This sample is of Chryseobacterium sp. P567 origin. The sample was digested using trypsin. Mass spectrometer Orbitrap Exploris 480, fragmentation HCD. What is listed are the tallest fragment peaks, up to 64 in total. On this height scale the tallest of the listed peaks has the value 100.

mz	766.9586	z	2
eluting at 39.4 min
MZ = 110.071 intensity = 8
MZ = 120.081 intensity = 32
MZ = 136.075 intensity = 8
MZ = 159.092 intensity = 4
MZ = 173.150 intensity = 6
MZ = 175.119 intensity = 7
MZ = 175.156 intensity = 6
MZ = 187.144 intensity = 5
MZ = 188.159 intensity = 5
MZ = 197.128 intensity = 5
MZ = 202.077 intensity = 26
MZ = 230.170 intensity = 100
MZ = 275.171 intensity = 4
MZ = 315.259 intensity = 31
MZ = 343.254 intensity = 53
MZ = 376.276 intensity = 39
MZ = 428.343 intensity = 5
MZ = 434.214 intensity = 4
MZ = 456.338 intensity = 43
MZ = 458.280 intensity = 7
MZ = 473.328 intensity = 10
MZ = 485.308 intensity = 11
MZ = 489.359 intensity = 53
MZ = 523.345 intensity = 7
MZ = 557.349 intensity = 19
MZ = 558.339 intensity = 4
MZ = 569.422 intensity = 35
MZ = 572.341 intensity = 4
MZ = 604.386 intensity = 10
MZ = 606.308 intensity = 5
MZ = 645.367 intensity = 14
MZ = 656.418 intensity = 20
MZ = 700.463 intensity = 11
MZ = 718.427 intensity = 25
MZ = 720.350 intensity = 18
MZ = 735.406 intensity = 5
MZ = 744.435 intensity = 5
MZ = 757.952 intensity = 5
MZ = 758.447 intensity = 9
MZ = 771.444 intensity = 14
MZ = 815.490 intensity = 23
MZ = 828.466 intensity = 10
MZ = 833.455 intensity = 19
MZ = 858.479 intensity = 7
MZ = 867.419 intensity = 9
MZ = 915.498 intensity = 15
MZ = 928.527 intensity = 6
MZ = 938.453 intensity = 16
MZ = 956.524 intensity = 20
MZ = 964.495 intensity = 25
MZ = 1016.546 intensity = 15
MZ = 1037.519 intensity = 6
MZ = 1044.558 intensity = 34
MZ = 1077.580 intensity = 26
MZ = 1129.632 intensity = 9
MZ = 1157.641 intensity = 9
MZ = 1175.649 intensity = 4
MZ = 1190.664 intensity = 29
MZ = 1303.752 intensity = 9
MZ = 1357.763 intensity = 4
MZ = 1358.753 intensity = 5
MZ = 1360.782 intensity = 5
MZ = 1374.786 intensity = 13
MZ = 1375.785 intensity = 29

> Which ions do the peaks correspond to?
376.276 = y1, 489.359 = y2, 604.386 = y3, 718.427 = y4, 833.455 = y5, 964.495 = y6, 1077.580 = y7, 1190.664 = y8, 343.254 = b1, 456.338 = b2, 569.422 = b3, 700.463 = b4, 815.490 = b5, 1044.558 = b7, 1157.641 = b8, 315.259 = a1, 428.343 = a2, 757.952 = prec-H2O^2, 758.447 = prec-NH3^2, 230.170 = tag ion

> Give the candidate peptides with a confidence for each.
#1 [+229.1629]-ILLMN[+0.9840]NDLK[+229.1629]: 0.99